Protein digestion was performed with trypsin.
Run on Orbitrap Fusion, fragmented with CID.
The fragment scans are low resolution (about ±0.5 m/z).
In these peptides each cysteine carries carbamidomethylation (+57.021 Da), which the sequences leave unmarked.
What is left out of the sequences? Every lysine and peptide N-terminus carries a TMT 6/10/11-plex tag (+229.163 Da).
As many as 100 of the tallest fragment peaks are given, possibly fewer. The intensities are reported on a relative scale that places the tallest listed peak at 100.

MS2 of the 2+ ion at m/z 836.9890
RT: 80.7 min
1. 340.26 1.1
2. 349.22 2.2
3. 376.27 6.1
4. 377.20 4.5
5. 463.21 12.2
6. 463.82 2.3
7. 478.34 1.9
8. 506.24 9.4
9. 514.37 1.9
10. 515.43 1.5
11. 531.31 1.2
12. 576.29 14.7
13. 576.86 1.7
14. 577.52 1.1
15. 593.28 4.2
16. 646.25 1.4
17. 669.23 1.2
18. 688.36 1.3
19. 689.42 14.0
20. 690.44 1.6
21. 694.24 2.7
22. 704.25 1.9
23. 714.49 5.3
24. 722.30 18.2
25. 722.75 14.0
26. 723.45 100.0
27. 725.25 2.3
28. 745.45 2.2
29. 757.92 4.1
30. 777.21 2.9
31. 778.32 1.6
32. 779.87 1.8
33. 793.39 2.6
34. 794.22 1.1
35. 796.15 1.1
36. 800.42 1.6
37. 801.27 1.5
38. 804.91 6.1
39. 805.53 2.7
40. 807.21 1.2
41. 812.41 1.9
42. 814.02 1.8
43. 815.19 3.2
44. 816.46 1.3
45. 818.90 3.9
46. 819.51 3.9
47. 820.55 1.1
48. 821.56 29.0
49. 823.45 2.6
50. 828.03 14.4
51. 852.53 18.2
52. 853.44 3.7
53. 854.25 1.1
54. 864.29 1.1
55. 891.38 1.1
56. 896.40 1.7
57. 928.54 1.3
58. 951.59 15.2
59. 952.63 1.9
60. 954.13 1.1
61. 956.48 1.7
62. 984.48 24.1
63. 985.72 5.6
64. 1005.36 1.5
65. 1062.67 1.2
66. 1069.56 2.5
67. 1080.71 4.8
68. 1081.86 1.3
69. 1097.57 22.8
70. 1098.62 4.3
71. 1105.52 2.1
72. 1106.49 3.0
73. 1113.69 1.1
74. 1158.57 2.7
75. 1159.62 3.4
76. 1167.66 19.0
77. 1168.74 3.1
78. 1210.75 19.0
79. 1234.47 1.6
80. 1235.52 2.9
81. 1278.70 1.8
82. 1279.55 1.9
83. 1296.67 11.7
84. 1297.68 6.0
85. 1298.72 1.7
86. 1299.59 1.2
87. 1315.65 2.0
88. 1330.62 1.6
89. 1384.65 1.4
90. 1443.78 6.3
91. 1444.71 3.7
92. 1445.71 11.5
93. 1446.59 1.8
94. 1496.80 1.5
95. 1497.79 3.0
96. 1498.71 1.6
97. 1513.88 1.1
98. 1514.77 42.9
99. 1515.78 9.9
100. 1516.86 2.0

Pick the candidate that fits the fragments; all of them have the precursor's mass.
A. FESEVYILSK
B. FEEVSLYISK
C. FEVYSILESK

Candidate A.

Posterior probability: 0.99
Peak assignments: y1 at 376.27; y2 at 463.21; y3 at 576.29; y4 at 689.42; y5 at 852.53; y6 at 951.59; y7 at 1080.71; y8 at 1167.66; y9 at 1296.67; b1 at 377.20; b2 at 506.24; b3 at 593.28; b4 at 722.30; b5 at 821.56; b6 at 984.48; b7 at 1097.57; b8 at 1210.75; b9 at 1297.68; a1 at 349.22; a5 at 793.39; a7 at 1069.56; p-H2O++ at 828.03; y4 13C at 690.44; y5 13C at 853.44; y6 13C at 952.63; y7 13C at 1081.86; b7 13C at 1098.62; y8 13C at 1168.74; b9 13C at 1298.72